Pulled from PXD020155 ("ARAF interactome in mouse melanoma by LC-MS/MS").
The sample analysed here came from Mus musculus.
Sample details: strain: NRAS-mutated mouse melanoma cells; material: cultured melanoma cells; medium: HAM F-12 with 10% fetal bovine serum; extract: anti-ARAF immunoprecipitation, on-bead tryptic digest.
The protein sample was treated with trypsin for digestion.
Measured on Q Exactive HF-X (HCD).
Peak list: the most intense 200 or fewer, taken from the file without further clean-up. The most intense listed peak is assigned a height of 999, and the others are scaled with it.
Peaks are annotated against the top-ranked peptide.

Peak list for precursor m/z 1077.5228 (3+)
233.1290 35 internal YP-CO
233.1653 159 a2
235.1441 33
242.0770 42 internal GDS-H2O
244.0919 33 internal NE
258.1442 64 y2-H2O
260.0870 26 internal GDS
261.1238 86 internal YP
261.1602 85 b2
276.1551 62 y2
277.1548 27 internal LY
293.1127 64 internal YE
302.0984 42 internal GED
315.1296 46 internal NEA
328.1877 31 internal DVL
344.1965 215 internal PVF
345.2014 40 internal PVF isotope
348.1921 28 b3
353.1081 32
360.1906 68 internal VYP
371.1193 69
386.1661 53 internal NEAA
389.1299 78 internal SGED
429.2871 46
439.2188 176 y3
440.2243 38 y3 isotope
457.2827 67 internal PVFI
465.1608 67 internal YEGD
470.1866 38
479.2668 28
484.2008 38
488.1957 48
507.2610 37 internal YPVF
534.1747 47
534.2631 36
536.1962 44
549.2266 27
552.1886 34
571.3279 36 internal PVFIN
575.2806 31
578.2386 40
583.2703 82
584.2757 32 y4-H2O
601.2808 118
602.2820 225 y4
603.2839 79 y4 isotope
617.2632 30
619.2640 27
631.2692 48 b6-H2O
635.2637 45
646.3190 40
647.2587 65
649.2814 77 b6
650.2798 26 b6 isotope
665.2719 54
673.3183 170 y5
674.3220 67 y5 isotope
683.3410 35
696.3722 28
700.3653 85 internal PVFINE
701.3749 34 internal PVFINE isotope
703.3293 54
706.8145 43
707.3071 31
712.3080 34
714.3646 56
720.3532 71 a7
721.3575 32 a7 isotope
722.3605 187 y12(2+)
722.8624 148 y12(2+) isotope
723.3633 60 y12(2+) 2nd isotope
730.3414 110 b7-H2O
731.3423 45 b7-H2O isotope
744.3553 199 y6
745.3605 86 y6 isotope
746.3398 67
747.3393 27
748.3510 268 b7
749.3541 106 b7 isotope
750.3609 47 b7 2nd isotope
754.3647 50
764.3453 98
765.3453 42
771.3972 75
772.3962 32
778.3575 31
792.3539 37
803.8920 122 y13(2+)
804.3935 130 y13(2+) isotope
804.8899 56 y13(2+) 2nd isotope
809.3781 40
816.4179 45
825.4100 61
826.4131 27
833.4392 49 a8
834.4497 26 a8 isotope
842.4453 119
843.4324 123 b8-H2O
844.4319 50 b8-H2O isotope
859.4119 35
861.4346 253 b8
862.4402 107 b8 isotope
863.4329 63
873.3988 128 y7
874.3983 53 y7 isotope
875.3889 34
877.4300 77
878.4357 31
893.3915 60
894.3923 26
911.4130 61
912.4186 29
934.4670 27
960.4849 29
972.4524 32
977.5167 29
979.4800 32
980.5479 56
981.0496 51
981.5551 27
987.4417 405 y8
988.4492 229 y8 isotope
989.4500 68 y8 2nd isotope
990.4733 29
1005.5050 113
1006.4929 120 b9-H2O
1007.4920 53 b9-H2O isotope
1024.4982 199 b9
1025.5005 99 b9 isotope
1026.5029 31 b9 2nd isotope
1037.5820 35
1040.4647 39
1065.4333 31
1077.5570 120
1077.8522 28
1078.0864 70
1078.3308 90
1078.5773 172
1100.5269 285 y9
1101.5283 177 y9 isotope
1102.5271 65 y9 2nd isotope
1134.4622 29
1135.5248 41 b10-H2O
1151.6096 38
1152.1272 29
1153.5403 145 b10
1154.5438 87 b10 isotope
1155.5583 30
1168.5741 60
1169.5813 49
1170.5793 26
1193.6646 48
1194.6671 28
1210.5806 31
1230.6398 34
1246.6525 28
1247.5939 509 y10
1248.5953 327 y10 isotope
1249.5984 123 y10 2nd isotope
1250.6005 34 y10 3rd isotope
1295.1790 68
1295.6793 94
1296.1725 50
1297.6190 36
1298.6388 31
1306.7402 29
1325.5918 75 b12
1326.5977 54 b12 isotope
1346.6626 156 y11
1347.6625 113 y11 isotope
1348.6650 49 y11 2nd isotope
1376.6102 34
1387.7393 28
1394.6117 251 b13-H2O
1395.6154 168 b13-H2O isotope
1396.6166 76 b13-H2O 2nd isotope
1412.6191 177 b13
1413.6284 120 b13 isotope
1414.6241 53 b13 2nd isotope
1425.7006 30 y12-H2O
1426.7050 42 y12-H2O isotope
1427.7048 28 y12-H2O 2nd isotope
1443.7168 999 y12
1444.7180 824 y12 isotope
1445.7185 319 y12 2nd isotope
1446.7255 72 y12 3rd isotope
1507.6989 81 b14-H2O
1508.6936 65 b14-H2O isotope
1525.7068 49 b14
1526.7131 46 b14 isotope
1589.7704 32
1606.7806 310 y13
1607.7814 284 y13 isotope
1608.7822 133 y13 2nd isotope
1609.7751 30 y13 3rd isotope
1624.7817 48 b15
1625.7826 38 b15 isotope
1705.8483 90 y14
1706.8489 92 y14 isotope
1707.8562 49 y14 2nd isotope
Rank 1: LFSGEDVLYEGDSIVYPVFINEAAYYEK (high)
PTMs: none
Formula: C152H216N30O48
Monoisotopic mass: 3229.5383 Da
Precursor error: +2.5 ppm
Matched intensity: 75%
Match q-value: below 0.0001
Protein: N-acyl-aromatic-L-amino acid amidohydrolase (carboxylate-forming) (Acy3, Q91XE4)
Location: 263-290
Residues whose order the peaks leave open: L1-F2, G4-D6, G11-D12, E27-K28